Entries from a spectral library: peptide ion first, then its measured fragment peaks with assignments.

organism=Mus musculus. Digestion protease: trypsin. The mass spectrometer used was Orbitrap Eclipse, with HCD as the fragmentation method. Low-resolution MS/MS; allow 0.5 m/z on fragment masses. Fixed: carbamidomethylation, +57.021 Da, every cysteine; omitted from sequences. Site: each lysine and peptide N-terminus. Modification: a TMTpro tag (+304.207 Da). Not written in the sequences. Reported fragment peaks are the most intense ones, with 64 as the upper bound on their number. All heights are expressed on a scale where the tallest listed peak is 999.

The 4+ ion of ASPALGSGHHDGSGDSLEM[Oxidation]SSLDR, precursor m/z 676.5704
259.2   103
266.6   90
271.9   111
280.6   145
290.2   140 [y2]
316.2   93
376.3   151 [b1]
403.3   141 [y3]
445.3   145
463.4   428 [b2]
464.3   77 [b2 isotope]
490.4   268 [y4]
541.9   105 [b9 2+]
545.3   79 [b15-H2O 3+]
551.2   534 [b15 3+]
559.4   110 [y5-H2O]
570.6   95
574.2   612
577.4   731 [y5]
578.4   143 [y5 isotope]
580.2   565 [b16 3+]
596.5   127
602.4   104
603.3   134
610.3   109
612.0   87
630.4   112
631.5   743 [b4]
632.6   195 [b4 isotope]
660.5   477
661.4   151
667.9   181 [b11 2+]
668.6   124
696.8   128 [b12 2+]
724.6   511 [y6]
725.8   161
744.6   108 [b5]
771.6   179
777.3   119
789.6   470
790.7   214
826.4   778 [b15 2+]
835.5   111 [y7-H2O]
836.6   89
851.6   101
853.5   494 [y7]
854.5   154 [y7 isotope]
855.4   138
856.1   94
860.9   999
869.5   478 [b16 2+]
870.3   293
903.0   112
907.6   105
912.1   81
917.0   109 [b17-H2O 2+]
917.7   164
926.3   182 [b17 2+]
948.8   171
981.1   112
991.1   184
1082.9   81 [b9]
1196.8   77
1199.0   118
Confidence: 0.99

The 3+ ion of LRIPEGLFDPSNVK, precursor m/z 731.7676
230.3   68
233.3   32
287.9   37 [b2 2+]
299.2   37
305.2   64
388.3   45
398.3   29
418.4   45 [b1]
424.9   79
451.4   301 [y1]
452.5   50 [y1 isotope]
457.5   44 [b5 2+]
486.2   38 [b6 2+]
528.4   55
542.6   67 [b7 2+]
550.5   108 [y2]
574.5   34 [b2]
602.3   29
616.2   75 [b8 2+]
637.7   49
659.6   57
664.7   118 [y3]
670.7   74 [b3-NH3]
673.7   999 [b9 2+]
675.3   35
687.5   47
693.5   42
694.5   31
726.4   82
751.8   110 [y4]
765.4   41
814.0   44
822.6   63 [b12 2+]
823.4   56
831.6   37 [y5-NH3]
848.8   425 [y5]
850.0   64
872.3   33 [b13 2+]
874.8   39
913.7   35 [b5]
953.9   29 [b6-NH3]
963.8   29 [y6]
1010.8   60
1017.0   171
1017.9   84
1018.9   208
1019.8   147
1020.6   101
1056.2   70
1084.0   50 [b7]
1184.9   37
1185.9   92
1187.0   53
1187.9   46
1188.9   58
1189.9   60
1190.9   97
1191.9   76
1203.0   43
1231.1   46 [b8]
1274.0   39
1307.0   31
1346.1   395 [b9]
1347.1   100 [b9 isotope]
Confidence: 0.99

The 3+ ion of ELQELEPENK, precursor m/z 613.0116
227.1   208
230.1   93
241.1   73
243.1   96
258.2   57
282.8   57
305.2   178
323.2   60
338.2   126
338.8   75
341.2   60
342.2   48
354.2   70
387.3   113
388.3   300
396.4   999 [y4 2+]
403.0   212 [b4 2+]
406.3   61
434.4   354 [b1]
443.5   54
451.4   440 [y1]
452.2   75 [y1 isotope]
453.4   88
461.0   67 [y5 2+]
505.3   49
527.9   60
533.5   72
546.2   61
547.4   449 [b2]
548.5   291
564.4   122
565.5   685 [y2]
566.5   118 [y2 isotope]
567.4   57
592.3   51
595.2   57
647.7   105
674.6   52
675.6   592 [b3]
676.7   190 [b3 isotope]
681.7   48
694.6   352 [y3]
695.7   58 [y3 isotope]
712.3   51
722.6   48
727.4   55
745.5   74
760.0   49
761.1   79
765.9   53
776.6   54
791.6   807 [y4]
792.6   411 [y4 isotope]
793.8   51
804.7   977 [b4]
805.9   392 [b4 isotope]
903.8   89
911.0   56
917.6   205 [b5]
918.6   167
920.5   117 [y5]
1018.8   50
1046.9   497
1048.0   316
Confidence: 0.99

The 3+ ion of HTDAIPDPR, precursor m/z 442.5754
207.8   93
212.2   10
213.1   74
217.1   21
221.7   80
230.1   38
232.2   10
233.2   17
242.6   21
249.2   23
254.1   31
255.1   54
258.2   25
263.3   24
272.2   999 [y2]
273.3   72
280.8   10
284.7   26
288.2   22
293.8   17
305.3   29
307.8   77
320.2   11
320.8   149 [b3-H2O 2+]
329.1   13
329.8   671 [b3 2+]
330.4   53
342.2   21
343.2   42
351.3   36
356.3   67
365.3   316 [b4 2+]
366.0   28
398.9   36
407.7   27
414.4   38 [a1]
421.9   10
434.3   32
451.4   46
484.4   32 [y4]
580.4   15
655.4   21
658.5   104 [b3]
701.4   22
709.6   10
711.6   22
723.6   100
724.7   113
725.6   66
726.6   43
727.6   83
728.5   93
729.5   271 [b4]
730.6   97 [b4 isotope]
842.6   17 [b5]
Confidence: 0.90

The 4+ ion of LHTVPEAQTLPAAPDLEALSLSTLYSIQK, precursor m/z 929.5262
213.1   213
240.1   157
284.2   106
298.2   189
319.9   129
326.2   174
369.6   114
378.4   142 [b4 2+]
418.4   164 [b1]
426.3   179
451.4   738 [y1]
452.4   236 [y1 isotope]
455.3   327
491.7   206 [b6 2+]
509.3   217
526.5   334
527.1   131 [b7 2+]
527.6   185
545.7   108
555.5   150 [b2]
562.5   270 [y2-NH3]
577.2   105
579.5   874 [y2]
580.6   237 [y2 isotope]
590.9   265
591.6   268
619.9   232
623.7   128
632.4   735
633.2   999
639.4   123
640.4   119
641.8   850 [b9 2+]
656.5   247 [b3]
684.2   177
689.3   851
692.6   356 [y3]
694.4   240
697.1   117
698.4   947 [b10 2+]
708.5   107
711.8   125
720.8   107
727.7   148
737.5   210
738.6   142
755.7   841 [b4]
756.9   414 [b4 isotope]
765.5   192
779.7   584 [y4]
780.8   154 [y4 isotope]
782.3   340 [b12 2+]
818.0   763
878.6   121
879.7   124
924.3   358
942.8   518 [y5]
943.9   352 [y5 isotope]
1045.6   104
1055.8   118 [y6]
1080.9   175
1243.9   114 [y8]
1395.1   213 [b10]
1396.1   268
Confidence: 0.99